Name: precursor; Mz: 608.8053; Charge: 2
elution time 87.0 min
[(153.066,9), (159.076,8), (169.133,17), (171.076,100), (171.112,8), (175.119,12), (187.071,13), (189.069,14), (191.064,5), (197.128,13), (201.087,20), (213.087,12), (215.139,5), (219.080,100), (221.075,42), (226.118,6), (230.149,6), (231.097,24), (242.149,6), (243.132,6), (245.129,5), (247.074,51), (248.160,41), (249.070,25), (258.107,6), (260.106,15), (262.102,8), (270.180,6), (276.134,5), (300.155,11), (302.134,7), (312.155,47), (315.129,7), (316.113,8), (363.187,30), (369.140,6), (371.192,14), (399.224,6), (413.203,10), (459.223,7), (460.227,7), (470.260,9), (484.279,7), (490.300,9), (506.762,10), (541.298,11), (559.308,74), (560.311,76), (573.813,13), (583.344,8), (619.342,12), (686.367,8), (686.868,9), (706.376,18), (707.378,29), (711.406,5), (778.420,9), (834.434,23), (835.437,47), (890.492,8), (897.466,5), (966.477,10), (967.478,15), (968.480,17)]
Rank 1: VGLEALQADAET - 0.90
Modified residues: none | Molecular formula: C51H85N13O21 | Theoretical neutral mass: 1215.5983 Da | Error: -1.8 ppm | Bonds covered: 6 of 11 | Protein's organism: Ruegeria pomeroyi | Residues whose order the peaks leave open: V1-L3, A8-D9, A10-T12
Annotated peaks:
y2-H2O 231.097
b3 270.180
y3-H2O 302.134
b4 399.224
b5 470.260
b6 583.344
b7 711.406
b9 897.466

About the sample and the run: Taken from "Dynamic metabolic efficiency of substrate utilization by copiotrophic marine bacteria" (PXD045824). The study's record names Alteromonas macleodii and Ruegeria pomeroyi DSS-3. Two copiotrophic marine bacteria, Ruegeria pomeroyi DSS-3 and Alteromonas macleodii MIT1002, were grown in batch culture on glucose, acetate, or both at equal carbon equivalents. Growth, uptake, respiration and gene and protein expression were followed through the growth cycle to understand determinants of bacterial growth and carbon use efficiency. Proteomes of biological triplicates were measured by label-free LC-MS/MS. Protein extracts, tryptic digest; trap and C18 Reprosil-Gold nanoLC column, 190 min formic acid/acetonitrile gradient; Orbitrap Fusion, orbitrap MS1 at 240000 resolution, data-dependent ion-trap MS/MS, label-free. Experimental condition: strain: DSS-3; material: cells; medium: acetate. The digestion used trypsin. Acquired on Orbitrap Fusion.